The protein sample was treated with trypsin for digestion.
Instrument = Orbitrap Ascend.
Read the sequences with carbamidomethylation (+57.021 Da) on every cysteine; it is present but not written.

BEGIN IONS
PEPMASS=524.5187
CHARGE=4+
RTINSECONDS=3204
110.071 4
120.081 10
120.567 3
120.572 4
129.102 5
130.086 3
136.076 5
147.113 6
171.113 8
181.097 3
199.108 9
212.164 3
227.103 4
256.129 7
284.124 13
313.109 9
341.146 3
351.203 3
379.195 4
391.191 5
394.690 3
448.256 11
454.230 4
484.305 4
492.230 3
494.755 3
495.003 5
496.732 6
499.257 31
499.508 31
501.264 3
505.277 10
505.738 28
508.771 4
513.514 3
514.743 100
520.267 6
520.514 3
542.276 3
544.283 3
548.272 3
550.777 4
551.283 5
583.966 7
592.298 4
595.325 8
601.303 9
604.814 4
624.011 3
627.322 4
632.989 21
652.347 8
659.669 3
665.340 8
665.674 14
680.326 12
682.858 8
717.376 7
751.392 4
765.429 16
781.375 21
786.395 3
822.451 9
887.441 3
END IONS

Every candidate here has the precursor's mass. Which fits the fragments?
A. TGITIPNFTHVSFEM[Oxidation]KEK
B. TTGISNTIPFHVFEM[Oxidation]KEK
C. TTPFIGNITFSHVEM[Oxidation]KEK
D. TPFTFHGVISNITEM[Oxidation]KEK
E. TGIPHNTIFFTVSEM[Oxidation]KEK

It's D: TPFTFHGVISNITEM[Oxidation]KEK.

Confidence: 99%
Labelled peaks: H immonium at 110.071; F immonium at 120.081; y1-18 at 129.102; y1-17 at 130.086; y1 at 147.113; a2 at 171.113; b2-18 at 181.097; b2 at 199.108; y6^2 at 391.191; b7^2 at 394.690; y17^4 at 499.257; y17^4 M+1 at 499.508; y13^3 at 501.264; precursor-17^4 at 520.267; precursor-17^4 M+1 at 520.514; b10^2 at 544.283; y9^2 at 548.272; y4 at 551.283; y15^3 at 583.966; b11-18^2 at 592.298; b11^2 at 601.303; y10^2 at 604.814; y16^3 at 632.989; y17^3 at 665.340; y17^3 M+1 at 665.674; y5 at 680.326; y12^2 at 682.858; y6-64 at 717.376; y13^2 at 751.392; y6 at 781.375; b8 at 887.441